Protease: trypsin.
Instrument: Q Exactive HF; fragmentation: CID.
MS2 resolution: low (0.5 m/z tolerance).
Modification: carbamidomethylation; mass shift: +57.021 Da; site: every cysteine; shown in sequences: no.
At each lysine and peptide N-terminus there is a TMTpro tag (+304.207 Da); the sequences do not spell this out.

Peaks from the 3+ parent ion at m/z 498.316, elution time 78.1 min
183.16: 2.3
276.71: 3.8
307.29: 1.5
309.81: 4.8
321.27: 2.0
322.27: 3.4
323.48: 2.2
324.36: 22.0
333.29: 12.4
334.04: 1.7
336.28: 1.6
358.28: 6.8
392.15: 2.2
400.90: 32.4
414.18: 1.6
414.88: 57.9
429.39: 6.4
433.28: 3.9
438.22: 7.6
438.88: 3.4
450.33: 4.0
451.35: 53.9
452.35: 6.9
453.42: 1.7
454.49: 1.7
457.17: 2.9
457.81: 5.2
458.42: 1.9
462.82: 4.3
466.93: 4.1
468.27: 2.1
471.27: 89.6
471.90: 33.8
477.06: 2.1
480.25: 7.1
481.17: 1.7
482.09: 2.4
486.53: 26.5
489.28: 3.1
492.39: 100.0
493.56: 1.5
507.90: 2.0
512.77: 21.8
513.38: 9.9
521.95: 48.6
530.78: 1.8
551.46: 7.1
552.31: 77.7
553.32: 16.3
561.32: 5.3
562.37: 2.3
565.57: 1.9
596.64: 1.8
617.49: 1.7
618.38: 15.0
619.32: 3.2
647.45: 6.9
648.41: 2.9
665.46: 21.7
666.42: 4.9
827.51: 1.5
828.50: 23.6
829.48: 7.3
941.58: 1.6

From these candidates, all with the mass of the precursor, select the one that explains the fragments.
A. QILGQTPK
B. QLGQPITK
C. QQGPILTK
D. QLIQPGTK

Chosen: C (QQGPILTK).

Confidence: 0.99
Matched peaks: 276.71 y2(2+), 324.36 y3-18(2+), 333.29 y3(2+), 358.28 b4(2+), 414.88 b5(2+), 438.22 y5(2+), 451.35 y1, 452.35 y1 13C, 466.93 y6(2+), 471.27 b6(2+), 492.39 prec-18(3+), 512.77 b7-18(2+), 521.95 b7(2+), 552.31 y2, 553.32 y2 13C, 561.32 b2, 562.37 b2 13C, 618.38 b3, 619.32 b3 13C, 647.45 y3-18, 665.46 y3, 666.42 y3 13C, 828.50 b5, 829.48 b5 13C, 941.58 b6